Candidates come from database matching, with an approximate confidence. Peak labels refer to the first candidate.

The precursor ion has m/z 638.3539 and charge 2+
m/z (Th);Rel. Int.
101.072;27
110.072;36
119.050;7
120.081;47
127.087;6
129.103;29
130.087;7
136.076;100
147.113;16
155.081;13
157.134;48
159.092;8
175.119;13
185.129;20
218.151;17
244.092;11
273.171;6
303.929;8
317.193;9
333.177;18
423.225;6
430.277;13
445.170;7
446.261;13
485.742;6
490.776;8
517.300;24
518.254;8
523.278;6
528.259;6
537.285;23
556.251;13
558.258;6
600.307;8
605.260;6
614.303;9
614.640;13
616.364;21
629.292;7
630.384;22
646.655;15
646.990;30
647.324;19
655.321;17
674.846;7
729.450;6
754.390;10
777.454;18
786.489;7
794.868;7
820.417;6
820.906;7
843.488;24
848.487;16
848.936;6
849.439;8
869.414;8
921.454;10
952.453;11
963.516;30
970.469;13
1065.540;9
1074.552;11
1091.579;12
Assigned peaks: 101.072 -> Q immonium | 120.081 -> F immonium | 129.103 -> y1-H2O | 130.087 -> y1-NH3 | 147.113 -> y1 | 157.134 -> a2 | 185.129 -> b2 | 218.151 -> y2 | 333.177 -> y3 | 446.261 -> y4 | 517.300 -> y5 | 537.285 -> y10-H2O^2 | 629.292 -> b6-NH3 | 630.384 -> y6 | 777.454 -> y7 | 848.487 -> y8 | 963.516 -> y9 | 1074.552 -> y10-NH3 | 1091.579 -> y10
Possible peptides:
  ALQDAFLAIDAK (near certain, 99%)
Molecular formula: C58H94N14O18 | Error: +4.9 ppm | Backbone bonds with an ion: 10 of 11 | Source protein: Protein phosphatase 1G (Ppm1g, Q61074) | Measured neutral mass: 1274.693 Da | Residues whose order the peaks leave open: A1-L2
Probable co-eluting peptide: GDVFHVVDTLYPGSGPGHGHSSHGGLWLAAR, charge 5, m/z 637.52; its peaks: 175.119 -> y1 | 317.193 -> y3 | 430.277 -> y4 | 556.251 -> b5 | 655.321 -> b6 | 754.390 -> b7 | 843.488 -> y8 | 869.414 -> b8 | 970.469 -> b9

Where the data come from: The sample analysed here came from Mus musculus. Experimental condition: genotype: wild type; health: healthy. Protease: trypsin. Acquired on Q Exactive HF-X with HCD.